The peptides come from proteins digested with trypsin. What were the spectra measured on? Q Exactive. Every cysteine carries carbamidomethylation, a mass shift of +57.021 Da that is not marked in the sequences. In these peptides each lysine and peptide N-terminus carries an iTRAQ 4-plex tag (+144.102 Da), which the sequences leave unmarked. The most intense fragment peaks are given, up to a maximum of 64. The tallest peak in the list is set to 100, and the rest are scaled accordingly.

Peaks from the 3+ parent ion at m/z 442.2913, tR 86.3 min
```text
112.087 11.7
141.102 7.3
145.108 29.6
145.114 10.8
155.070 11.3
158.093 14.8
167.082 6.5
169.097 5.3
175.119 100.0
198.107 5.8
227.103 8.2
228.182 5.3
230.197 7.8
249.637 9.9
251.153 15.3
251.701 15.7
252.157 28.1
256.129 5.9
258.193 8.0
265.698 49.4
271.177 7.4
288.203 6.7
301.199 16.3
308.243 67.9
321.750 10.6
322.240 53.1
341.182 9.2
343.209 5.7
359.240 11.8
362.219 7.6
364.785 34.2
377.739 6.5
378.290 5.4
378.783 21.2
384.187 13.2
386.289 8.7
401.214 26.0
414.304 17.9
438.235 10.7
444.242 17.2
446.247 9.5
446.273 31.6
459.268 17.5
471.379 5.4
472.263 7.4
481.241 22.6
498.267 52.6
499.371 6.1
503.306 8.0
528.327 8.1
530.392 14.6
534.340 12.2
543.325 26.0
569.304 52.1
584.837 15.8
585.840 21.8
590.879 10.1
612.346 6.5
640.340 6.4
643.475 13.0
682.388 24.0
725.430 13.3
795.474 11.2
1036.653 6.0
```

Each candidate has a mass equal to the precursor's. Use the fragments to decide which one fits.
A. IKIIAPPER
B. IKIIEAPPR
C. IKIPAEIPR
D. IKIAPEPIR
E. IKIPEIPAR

A.

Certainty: almost certain
Assignments: 112.087 is imm. R-NH3 | 141.102 is AP-CO internal | 145.108 is intact tag | 158.093 is y1-NH3 | 169.097 is AP internal | 175.119 is y1 | 227.103 is PE internal | 230.197 is a1 | 249.637 is y4++ | 258.193 is b1 | 265.698 is b2++ | 322.240 is b3++ | 378.783 is b4++ | 384.187 is y3-NH3 | 386.289 is KI internal | 401.214 is y3 | 414.304 is b5++ | 481.241 is y4-NH3 | 498.267 is y4 | 499.371 is KII internal | 530.392 is b2 | 534.340 is y8++ | 569.304 is y5 | 643.475 is b3 | 682.388 is y6 | 795.474 is y7